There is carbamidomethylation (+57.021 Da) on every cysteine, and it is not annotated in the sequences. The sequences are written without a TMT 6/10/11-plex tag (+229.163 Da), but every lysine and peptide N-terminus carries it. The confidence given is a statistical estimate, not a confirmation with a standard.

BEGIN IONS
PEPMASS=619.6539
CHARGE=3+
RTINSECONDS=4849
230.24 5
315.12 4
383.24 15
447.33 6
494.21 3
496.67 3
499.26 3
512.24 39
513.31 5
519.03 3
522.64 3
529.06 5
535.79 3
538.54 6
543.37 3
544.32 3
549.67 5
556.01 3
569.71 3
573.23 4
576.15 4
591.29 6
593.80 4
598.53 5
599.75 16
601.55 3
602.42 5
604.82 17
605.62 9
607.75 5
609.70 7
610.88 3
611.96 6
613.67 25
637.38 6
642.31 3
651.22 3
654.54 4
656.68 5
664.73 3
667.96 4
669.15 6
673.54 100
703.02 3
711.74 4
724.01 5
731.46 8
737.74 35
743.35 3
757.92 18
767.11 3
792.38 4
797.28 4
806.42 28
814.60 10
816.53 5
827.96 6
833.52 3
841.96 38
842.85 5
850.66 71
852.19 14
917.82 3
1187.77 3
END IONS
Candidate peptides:
1. LGVLGFFSTGDEHAR + a sodium ion in place of a proton (+21.982 Da) (site open) (probable)
Protein match: Carboxylic ester hydrolase (Ces2g, E9PV38); Protein positions: 180-194
Annotated peaks: {"a1": 315.12, "y3": 383.24, "y4-H2O": 494.21, "b3": 499.26, "y4": 512.24, "y4 isotope": 513.31, "b10 2+": 604.82, "precursor-H2O 3+": 613.67, "b11 2+": 673.54, "b12 2+": 737.74, "y14 2+": 757.92, "b13 2+": 806.42, "b6": 816.53, "b14 2+": 841.96}

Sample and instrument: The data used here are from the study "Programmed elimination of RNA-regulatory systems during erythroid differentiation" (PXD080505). Species in the dataset: Homo sapiens and Mus musculus. Experimental condition: material: sorted blood reticulocytes; method: TMT multiplexed, SPS-MS3 with FAIMS; fraction: BPRP fraction 09. For digestion, trypsin was used. Which fragmentation method? CID. Fragment masses are of low resolution, good to about 0.5 m/z.